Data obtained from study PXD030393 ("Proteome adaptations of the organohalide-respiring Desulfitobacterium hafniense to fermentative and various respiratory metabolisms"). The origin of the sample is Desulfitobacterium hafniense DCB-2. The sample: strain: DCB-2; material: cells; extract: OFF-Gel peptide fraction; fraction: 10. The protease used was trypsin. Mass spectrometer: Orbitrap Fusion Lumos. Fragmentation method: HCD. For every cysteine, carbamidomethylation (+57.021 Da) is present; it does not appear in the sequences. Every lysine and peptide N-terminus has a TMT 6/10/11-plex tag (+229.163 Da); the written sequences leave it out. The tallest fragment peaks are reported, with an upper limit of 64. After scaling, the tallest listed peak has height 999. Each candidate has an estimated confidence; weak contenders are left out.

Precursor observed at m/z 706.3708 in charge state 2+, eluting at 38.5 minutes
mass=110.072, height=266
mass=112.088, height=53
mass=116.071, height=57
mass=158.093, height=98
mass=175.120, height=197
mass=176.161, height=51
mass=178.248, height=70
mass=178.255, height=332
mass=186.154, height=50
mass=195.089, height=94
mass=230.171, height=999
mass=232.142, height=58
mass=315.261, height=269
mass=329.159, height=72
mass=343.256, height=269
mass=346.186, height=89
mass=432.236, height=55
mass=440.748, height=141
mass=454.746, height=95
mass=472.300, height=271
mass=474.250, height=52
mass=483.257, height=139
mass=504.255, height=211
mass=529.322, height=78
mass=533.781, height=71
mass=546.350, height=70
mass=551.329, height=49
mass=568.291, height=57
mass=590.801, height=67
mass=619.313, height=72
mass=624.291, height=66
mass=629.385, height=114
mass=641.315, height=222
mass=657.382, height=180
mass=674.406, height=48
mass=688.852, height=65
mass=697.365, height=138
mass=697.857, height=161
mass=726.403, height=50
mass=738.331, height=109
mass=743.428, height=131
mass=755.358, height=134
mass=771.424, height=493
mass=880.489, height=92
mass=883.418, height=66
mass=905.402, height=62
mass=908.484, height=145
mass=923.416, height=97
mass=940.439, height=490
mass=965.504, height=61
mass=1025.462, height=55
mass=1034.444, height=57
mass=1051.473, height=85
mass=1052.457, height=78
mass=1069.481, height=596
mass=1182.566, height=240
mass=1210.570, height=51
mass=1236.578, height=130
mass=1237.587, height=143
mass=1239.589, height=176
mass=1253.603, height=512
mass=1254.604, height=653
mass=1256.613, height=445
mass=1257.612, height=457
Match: IEGQNHGTNGR (99%)
Modified residues: only the fixed ones; Elemental formula: C54[13C]4H95N20[15N]O20; Calculated monoisotopic mass: 1410.7167 Da; Error: +7.3 ppm; Matched intensity: 63%; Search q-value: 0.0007; Measured neutral mass: 1410.727 Da
Identified fragments: 110.072 = imm H, 112.088 = imm R-NH3, 158.093 = y_1-NH3+, 175.120 = y_1+, 195.089 = internal-HG, 230.171 = intact tag, 232.142 = y_2+, 315.261 = a_1+, 329.159 = y_3-NH3+, 343.256 = b_1+, 346.186 = y_3+, 454.746 = b_6++, 472.300 = b_2+, 474.250 = b_7-H2O++, 483.257 = b_7++, 504.255 = y_5+, 529.322 = b_3+, 533.781 = b_8++, 590.801 = b_9++, 619.313 = b_10++, 624.291 = y_6-NH3+, 629.385 = a_4+, 641.315 = y_6+, 657.382 = b_4+, 697.365 = prec-H2O++, 697.857 = prec-NH3++, 738.331 = y_7-NH3+, 743.428 = a_5+, 755.358 = y_7+, 771.424 = b_5+, 880.489 = a_6+, 883.418 = y_8+, 908.484 = b_6+, 923.416 = y_9-NH3+, 940.439 = y_9+, 965.504 = b_7+, 1051.473 = y_10-H2O+, 1052.457 = y_10-NH3+, 1069.481 = y_10+